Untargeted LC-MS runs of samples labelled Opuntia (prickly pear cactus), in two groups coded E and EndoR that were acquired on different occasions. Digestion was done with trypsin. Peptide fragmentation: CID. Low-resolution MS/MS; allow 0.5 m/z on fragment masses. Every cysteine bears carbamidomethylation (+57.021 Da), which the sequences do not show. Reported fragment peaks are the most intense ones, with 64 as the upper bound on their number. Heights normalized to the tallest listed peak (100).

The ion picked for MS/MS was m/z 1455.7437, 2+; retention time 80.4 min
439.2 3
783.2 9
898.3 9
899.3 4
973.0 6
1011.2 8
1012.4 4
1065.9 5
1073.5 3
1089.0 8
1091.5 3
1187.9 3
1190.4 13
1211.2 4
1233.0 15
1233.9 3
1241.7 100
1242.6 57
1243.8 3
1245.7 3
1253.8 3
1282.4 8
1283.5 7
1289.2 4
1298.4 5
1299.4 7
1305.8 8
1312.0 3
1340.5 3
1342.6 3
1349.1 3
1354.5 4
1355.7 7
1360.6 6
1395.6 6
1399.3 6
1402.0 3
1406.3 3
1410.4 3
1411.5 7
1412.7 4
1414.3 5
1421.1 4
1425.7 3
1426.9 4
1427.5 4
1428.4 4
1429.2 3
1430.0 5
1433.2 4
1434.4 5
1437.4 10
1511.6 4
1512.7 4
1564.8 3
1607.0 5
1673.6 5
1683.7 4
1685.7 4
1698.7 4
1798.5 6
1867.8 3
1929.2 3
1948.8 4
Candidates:
1) TVDIPPSALAFDATTGAGTIIDSGTVYTR (confidence 99%)
Elemental formula: C128H204N32O45
Cleavages seen: 12 of 28
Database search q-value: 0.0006
Residues whose order the peaks leave open: T1-V2, D3-I4, P5-D12, G16-A17, T19-I20, S23-V26, Y27-R29
Ion assignments: 439.2 y3+ | 783.2 y7+ | 898.3 y8+ | 899.3 y8+ 13C | 1011.2 y9+ | 1012.4 y9+ 13C | 1233.0 y25-H2O++ or y25-NH3++ | 1241.7 y25++ | 1282.4 y12+ | 1283.5 y12+ 13C | 1298.4 b13+ | 1355.7 y27++ | 1410.4 y14+ | 1511.6 y15+ | 1512.7 y15+ 13C | 1683.7 y17+ | 1685.7 b18+